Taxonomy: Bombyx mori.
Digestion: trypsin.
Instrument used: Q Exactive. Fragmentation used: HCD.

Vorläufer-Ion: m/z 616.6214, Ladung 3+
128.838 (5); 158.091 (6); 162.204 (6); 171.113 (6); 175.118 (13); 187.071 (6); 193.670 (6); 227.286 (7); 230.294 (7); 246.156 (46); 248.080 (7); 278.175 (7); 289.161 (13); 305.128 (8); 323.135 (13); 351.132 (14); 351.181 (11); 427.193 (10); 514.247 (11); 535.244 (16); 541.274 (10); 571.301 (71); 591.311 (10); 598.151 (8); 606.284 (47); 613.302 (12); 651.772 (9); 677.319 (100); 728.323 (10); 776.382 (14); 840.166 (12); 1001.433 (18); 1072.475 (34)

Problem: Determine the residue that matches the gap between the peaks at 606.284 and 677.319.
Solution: The step is 71.035; alanine (A) has residue mass 71.037 and matches it.

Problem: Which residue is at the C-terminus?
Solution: Arginine, i.e. R.

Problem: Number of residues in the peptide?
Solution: Residue count: 18.

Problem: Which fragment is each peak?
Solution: y1+ +R = 175.118, y2+ +A = 246.156, y5+ +SSD = 535.244, y6+ +A = 606.284, y7+ +A = 677.319, y8+ +V = 776.382, b3+ +NVH = 351.181, b4+ +Y = 514.247, b5+ +V = 613.302, b9+ = 1001.433, b10+ +A = 1072.475, y1-NH3+ = 158.091, int(AV) = 171.113, int(GE) = 187.071

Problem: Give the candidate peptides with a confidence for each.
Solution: NVHYVSDGEAVAASSDAR
Estimated probability: 0.99
Close rivals: none